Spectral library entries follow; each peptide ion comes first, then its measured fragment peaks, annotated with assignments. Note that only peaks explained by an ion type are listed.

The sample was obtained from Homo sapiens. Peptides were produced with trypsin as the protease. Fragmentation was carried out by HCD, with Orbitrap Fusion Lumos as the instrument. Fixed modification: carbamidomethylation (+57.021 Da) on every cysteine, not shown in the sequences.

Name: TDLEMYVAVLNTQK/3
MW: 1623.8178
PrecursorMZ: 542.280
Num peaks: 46
129.102 7 y(1)-H2O+
136.076 38 imm(Y)
143.118 18 int VA-CO
147.113 6 y(1)+
171.113 13 int VA
185.165 7 int VL-CO
189.087 6 a(2)+
201.124 4 int DL-CO
213.160 6 int VL
215.139 6 int LE-CO
217.082 13 b(2)+
228.135 6 int LN
229.118 4 int DL
243.134 12 int LE
257.161 5 y(2)-H2O+
258.145 11 y(2)-NH3+
267.117 5 int MY-CO
275.172 8 y(2)+
295.112 4 int MY
302.176 4 y(5)++
312.156 7 b(3)-H2O+
330.167 9 b(3)+
358.162 8 int DLE
374.175 11 int LEM
376.220 19 y(3)+
441.198 6 b(4)-H2O+
459.210 23 b(4)+
472.252 6 y(4)-H2O+
473.237 12 y(4)-NH3+
490.263 47 y(4)+
572.239 5 b(5)-H2O+
585.336 10 y(5)-H2O+
586.323 10 y(5)-NH3+
590.250 29 b(5)+
603.348 95 y(5)+
685.391 4 y(6)-NH3+
702.416 62 y(6)+
725.321 8 a(6)+
735.304 13 b(6)-H2O+
753.314 44 b(6)+
756.428 6 y(7)-NH3+
773.453 100 y(7)+
852.384 13 b(7)+
872.523 15 y(8)+
923.421 9 b(8)+
1035.588 4 y(9)+
Match confidence: very strong

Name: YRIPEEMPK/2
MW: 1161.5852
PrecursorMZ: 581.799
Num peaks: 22
129.102 16 y(1)-H2O+
130.086 3 y(1)-NH3+
136.076 5 imm(Y)
147.113 10 y(1)+
226.155 14 y(2)-H2O+
244.165 81 y(2)+
303.145 9 b(2)-NH3+
320.171 3 b(2)+
365.674 2 y(6)++
375.206 12 y(3)+
394.700 4 b(6)++
433.255 5 b(3)+
504.250 5 y(4)+
572.792 2 prec-H2O++
573.291 3 prec-NH3++
659.352 16 b(5)+
730.343 8 y(6)+
760.397 8 a(6)+
788.392 64 b(6)+
843.428 6 y(7)+
891.438 28 a(7)+
919.433 100 b(7)+
Match confidence: very strong

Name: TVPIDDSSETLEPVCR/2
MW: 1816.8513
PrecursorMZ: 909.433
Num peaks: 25
173.128 27 a(2)+
175.119 9 y(1)+
183.149 44 int PI-CO
201.123 7 b(2)+
211.143 19 int PI
298.177 4 b(3)+
326.170 22 int PID
335.149 8 y(2)+
441.197 23 int PIDD
514.242 3 y(4)-NH3+
528.229 9 int PIDDS
531.270 84 y(4)+
615.260 5 int PIDDSS
660.313 29 y(5)+
773.397 23 y(6)+
800.365 7 y(14)-H2O++
809.375 100 y(14)++
874.445 32 y(7)+
1003.489 19 y(8)+
1090.517 27 y(9)+
1177.550 27 y(10)+
1292.578 27 y(11)+
1407.605 74 y(12)+
1520.684 12 y(13)+
1617.742 34 y(14)+
Match confidence: very strong

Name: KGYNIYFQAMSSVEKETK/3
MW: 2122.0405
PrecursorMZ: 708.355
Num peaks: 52
120.080 33 imm(F)
129.102 20 y(1)-H2O+
136.075 23 imm(Y)
147.113 9 y(1)+
248.160 23 y(2)+
276.134 14 int FQ
335.135 6 int GYN
359.192 6 y(3)-H2O+
370.192 8 b(6)++
377.203 6 y(3)+
410.724 7 y(7)++
439.197 6 int YFQ
443.726 10 b(7)++
454.240 17 y(8)++
499.242 5 b(8)-NH3++
505.298 20 y(4)+
507.756 12 b(8)++
519.760 13 y(9)++
543.274 17 b(9)++
548.318 5 a(5)+
555.279 10 y(10)++
559.287 7 b(5)-NH3+
576.313 38 b(5)+
610.797 5 y(11)-NH3++
634.340 24 y(5)+
692.841 6 y(12)++
702.350 5 prec-H2O+++
702.680 18 prec-NH3+++
711.386 5 a(6)+
722.350 9 b(6)-NH3+
733.408 18 y(6)+
739.377 68 b(6)+
774.372 5 y(13)++
774.876 6 y(13)++ 13C
820.441 38 y(7)+
886.445 51 b(7)+
889.461 9 y(8)-H2O+
907.473 100 y(8)+
938.449 13 b(16)++
989.475 5 y(17)-NH3++
997.980 13 y(17)++
998.481 21 y(17)++ 13C
1014.503 34 b(8)+
1020.502 5 y(9)-H2O+
1038.513 55 y(9)+
1068.518 8 b(9)-NH3+
1085.540 63 b(9)+
1109.550 45 y(10)+
1216.581 6 b(10)+
1220.582 7 y(11)-NH3+
1237.608 9 y(11)+
1384.682 5 y(12)+
Match confidence: very strong